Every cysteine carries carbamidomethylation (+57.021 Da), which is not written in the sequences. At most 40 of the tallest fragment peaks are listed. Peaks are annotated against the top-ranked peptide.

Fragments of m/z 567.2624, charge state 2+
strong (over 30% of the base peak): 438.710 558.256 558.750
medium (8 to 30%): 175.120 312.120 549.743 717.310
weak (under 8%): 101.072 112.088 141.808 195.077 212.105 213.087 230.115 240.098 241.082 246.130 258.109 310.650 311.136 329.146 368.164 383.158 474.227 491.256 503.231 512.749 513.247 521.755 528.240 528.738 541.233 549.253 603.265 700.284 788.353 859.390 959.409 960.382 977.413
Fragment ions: 558.750 [precursor-NH3(2+)], 558.256 [precursor-H2O(2+)], 438.710 [y7(2+)], 175.120 [y1], 312.120 [b3-NH3], 717.310 [y5-NH3], 258.109 [b2], 859.390 [y7-NH3], 230.115 [a2], 112.088 [imm(R-NH3)], 240.098 [b2-H2O], 788.353 [y6-NH3], 241.082 [b2-NH3], 603.265 [y4-NH3], 310.650 [y4(2+)], 329.146 [b3], 101.072 [a1], 474.227 [y3-NH3], 491.256 [y3], 503.231 [y8(2+)], 959.409 [b8], 311.136 [b3-H2O], 383.158 [b4-NH3]
Top hit: QEAANECRR
ID confidence: very strong, 99%
Could also be: none found
PTMs: only the fixed ones | Theoretical neutral mass: 1132.5044 Da | Precursor error: +5.2 ppm | Protein match: Aggrecan core protein (ACAN, P16112) | Taxon: Homo sapiens

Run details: The sample derives from Homo sapiens. Experimental condition: material: articular cartilage; clinical group: normal (Collins grade 0-1); treatment: no treatment; time: 21 days culture; medium: low-glucose phenol red-free DMEM. Proteins were subjected to digestion with trypsin. Run on Q Exactive HF-X, fragmented with HCD.